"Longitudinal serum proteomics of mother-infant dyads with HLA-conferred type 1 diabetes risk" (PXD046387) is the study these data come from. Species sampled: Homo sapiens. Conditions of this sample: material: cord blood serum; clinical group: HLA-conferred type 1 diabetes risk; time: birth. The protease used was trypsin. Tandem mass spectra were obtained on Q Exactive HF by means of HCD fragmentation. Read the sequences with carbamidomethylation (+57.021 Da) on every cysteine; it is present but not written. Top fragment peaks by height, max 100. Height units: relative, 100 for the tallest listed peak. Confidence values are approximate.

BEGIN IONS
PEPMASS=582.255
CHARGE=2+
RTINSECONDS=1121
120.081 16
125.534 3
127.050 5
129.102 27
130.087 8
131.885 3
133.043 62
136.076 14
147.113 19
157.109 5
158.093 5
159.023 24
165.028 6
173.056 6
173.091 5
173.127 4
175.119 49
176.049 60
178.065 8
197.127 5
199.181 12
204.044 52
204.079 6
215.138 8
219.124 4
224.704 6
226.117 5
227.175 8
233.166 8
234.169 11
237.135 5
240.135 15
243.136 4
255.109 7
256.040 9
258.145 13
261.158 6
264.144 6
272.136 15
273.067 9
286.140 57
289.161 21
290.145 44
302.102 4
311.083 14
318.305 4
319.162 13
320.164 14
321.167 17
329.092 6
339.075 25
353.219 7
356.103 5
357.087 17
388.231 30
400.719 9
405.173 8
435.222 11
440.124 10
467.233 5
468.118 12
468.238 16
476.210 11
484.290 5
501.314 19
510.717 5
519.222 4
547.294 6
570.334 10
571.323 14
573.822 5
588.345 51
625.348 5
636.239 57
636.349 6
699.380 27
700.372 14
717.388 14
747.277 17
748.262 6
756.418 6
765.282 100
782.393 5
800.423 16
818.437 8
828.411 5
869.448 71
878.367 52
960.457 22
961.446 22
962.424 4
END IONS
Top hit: GDLLECADDR
Posterior probability: 0.99
Chemical formula: C45H74N14O20S
Calculated mass: 1162.4925 Da
Cleavages seen: 8 of 9
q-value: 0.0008
Cleavage: one end was not made by the enzyme
Fragment assignments: y6 at 765.282; immonium C(cam) at 133.043; b3 at 286.140; y5 at 636.239; y7 at 878.367; y1 at 175.119; y2 at 290.145; y6-H2O at 747.277; y2-H2O at 272.136; a3 at 258.145; y4 at 476.210; y3 at 405.173; y6-NH3 at 748.262; b2 at 173.056; y1-NH3 at 158.093; y1-H2O at 157.109